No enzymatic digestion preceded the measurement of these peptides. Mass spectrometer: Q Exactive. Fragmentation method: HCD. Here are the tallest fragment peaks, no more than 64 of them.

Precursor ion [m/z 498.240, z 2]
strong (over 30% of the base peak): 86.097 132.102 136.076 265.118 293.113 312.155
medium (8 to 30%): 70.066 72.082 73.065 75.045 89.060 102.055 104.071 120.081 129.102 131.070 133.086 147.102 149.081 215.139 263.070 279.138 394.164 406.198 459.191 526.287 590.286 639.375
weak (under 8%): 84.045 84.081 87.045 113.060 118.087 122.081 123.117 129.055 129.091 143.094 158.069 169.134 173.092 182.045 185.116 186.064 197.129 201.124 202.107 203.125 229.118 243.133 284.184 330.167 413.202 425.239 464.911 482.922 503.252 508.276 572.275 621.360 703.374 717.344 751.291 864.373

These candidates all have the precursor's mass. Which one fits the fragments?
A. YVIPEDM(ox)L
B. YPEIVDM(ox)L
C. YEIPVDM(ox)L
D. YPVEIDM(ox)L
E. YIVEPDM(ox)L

Option C. The b and y ions that match come to 5 for A, 6 for B, 10 for C, 5 for D and 5 for E.

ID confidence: 0.99
Peak labels: 132.102 = y1 | 279.138 = y2 | 394.164 = y3 | 590.286 = y5 | 703.374 = y6 | 293.113 = b2 | 406.198 = b3 | 503.252 = b4 | 717.344 = b6 | 864.373 = b7 | 215.139 = y2-CH4SO | 330.167 = y3-CH4SO | 526.287 = y5-CH4SO | 572.275 = y5-H2O | 639.375 = y6-CH4SO | 265.118 = a2 | 169.134 = int(PV-CO) | 197.129 = int(PV) | 243.133 = int(EI) | 263.070 = int(DM(ox)) | 312.155 = int(PVD) | 425.239 = int(IPVD) | 459.191 = int(PVDM(ox)) | 70.066 = Imm-P | 72.082 = Imm-V | 84.045 = Imm-E-H2O | 86.097 = Imm-L/I | 102.055 = Imm-E | 136.076 = Imm-Y